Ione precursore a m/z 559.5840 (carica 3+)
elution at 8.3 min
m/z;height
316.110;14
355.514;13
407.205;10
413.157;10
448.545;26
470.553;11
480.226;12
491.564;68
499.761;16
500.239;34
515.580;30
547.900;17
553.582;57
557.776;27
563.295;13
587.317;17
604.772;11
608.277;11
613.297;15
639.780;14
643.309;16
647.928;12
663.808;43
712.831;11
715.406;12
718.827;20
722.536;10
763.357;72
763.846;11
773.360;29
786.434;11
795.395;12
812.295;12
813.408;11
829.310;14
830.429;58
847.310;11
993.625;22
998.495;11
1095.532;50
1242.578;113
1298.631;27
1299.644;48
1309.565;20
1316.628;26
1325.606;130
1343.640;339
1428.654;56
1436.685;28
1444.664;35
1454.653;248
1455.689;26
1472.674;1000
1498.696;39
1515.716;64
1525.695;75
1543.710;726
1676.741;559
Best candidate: KNKESKDPADETEAD
Estimated confidence: firm, 99%
Lower-ranked matches: none found
Elemental formula: C67H109N19O31
Cleavages seen: 8 of 14
Order not fixed by the main ion series: K1-S5, P8-A9, D10-E11
Peaks accounted for: y8+ = 847.310 | b5+ = 587.317 | b6+ = 715.406 | b7+ = 830.429 | b9+ = 998.495 | b9++ = 499.761 | b11+ = 1242.578 | b12+ = 1343.640 | b13+ = 1472.674 | b14+ = 1543.710 | y3-H2O+ = 316.110 | y8-H2O+ = 829.310 | b7-NH3+ = 813.408 | b7-NH3++ = 407.205 | b10-H2O+ = 1095.532 | b11-NH3++ = 613.297 | b12-H2O+ = 1325.606 | b12-NH3++ = 663.808 | b13-H2O+ = 1454.653 | b13-NH3+ = 1455.689 | b14-H2O+ = 1525.695 | b14-H2O++ = 763.357 | b14-NH3++ = 763.846 | a13+ = 1444.664 | a14+ = 1515.716 | parent-H2O+++ = 553.582 | parent+ = 1676.741 | int(PADE) = 413.157

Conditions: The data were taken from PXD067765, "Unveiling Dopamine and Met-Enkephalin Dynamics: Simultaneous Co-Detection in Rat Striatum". The origin of the sample is Rattus norvegicus. Recorded for this sample: material: striatal slice releasate; extract: C18 microbead capture. No digest: the peptides were measured without adding a protease. What were the spectra measured on? timsTOF Pro 2.